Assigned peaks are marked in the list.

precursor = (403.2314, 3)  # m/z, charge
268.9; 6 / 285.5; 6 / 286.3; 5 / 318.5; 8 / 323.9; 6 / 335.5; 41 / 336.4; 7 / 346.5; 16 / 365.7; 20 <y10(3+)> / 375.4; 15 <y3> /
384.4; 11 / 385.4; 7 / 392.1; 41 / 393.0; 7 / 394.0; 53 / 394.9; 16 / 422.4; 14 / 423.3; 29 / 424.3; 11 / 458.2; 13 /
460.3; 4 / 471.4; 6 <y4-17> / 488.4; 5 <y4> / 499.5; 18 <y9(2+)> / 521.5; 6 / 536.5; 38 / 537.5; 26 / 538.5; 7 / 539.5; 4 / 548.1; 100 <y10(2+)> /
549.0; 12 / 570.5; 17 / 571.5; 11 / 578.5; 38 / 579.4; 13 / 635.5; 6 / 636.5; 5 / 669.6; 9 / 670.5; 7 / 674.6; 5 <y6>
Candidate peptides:
1. LPSHVGEILSR (confidence 95%)
Chemical formula: C53H90N16O16 | Calculated monoisotopic mass: 1206.6721 Da | Mass error: +0.2 ppm | Share of listed intensity explained: 25% | Backbone bonds with an ion: 5 of 10 | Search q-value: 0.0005 | Measured neutral mass: 1206.672 Da

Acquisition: This sample is of Selaginella moellendorffii origin. Recorded for this sample: run type: fraction series; material: green tissue; extract: native protein extract, size exclusion chromatography; fraction: SEC fraction 26. The digestion used trypsin. Which instrument? Orbitrap Fusion Lumos. Fragment m/z values are accurate only to about 0.5.